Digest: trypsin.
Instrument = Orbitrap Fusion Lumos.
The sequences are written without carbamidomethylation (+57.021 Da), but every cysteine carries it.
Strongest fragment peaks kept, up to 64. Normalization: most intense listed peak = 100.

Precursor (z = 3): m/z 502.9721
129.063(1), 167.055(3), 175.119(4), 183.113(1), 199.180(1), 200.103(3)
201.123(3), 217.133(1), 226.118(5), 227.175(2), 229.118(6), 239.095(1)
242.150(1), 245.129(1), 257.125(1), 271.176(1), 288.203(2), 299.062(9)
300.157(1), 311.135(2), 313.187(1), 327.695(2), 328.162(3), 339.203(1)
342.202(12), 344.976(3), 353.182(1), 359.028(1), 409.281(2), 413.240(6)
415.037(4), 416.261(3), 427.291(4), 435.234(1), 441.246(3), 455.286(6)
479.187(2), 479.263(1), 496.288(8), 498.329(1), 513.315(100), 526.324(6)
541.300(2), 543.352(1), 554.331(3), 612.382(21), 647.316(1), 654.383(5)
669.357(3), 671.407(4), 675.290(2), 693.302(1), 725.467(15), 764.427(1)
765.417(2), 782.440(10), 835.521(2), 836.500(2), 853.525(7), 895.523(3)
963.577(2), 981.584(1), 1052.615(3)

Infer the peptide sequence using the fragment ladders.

Converting the precursor at m/z 502.9721 (3+) to neutral mass gives 1505.894 Da.

From a start of water plus a proton (19.018), the y ions read from the C-terminal end:
y1 175.119: +156.101 = R
y2 288.203: +113.084 = L/I
y3 416.261: +128.058 = Q
y4 513.315: +97.054 = P
y5 612.382: +99.067 = V
y6 725.467: +113.085 = L/I
y7 853.525: +128.058 = Q
y8 981.584: +128.059 = Q
y9 1052.615: +71.031 = A
How far from the last y ion to MH+? 454.29 = a gap, left open

In the b series, reading runs from the N-terminus and begins at a proton (1.007):
b2 229.118: +228.111 = perhaps D + L/I, or E + V, or M + P (order unknown)
b3 342.202: +113.084 = L/I
b4 455.286: +113.084 = L/I
b5 526.324: +71.038 = A
b6 654.383: +128.059 = Q
b7 782.440: +128.057 = Q
b8 895.523: +113.083 = L/I

Partial sequence: [gap 228.111]LLAQQLVPQLR. L = Leu or Ile.

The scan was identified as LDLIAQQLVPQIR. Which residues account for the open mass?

The gap of 228.111 is LD, calculated 228.111.
The whole peptide comes to 1505.893 Da, against 1505.894 measured.

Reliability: 99%
Labelled peaks: 175.119: y1 +R, 288.203: y2 +I, 416.261: y3 +Q, 513.315: y4 +P, 612.382: y5 +V, 725.467: y6 +L, 853.525: y7 +Q, 981.584: y8 +Q, 1052.615: y9 +A, 229.118: b2 +LD, 342.202: b3 +L, 455.286: b4 +I, 526.324: b5 +A, 654.383: b6 +Q, 782.440: b7 +Q, 895.523: b8 +L, 271.176: y2-17, 496.288: y4-17, 836.500: y7-17, 764.427: b7-18, 765.417: b7-17, 201.123: a2, 427.291: a4, 498.329: a5, 199.180: internal-LI-28, 200.103: internal-AQ, 226.118: internal-PQ, 227.175: internal-LI, 242.150: internal-QL, 257.125: internal-QQ, 313.187: internal-IAQ, 328.162: internal-AQQ, 339.203: internal-PQI, 413.240: internal-DLIA, 441.246: internal-IAQQ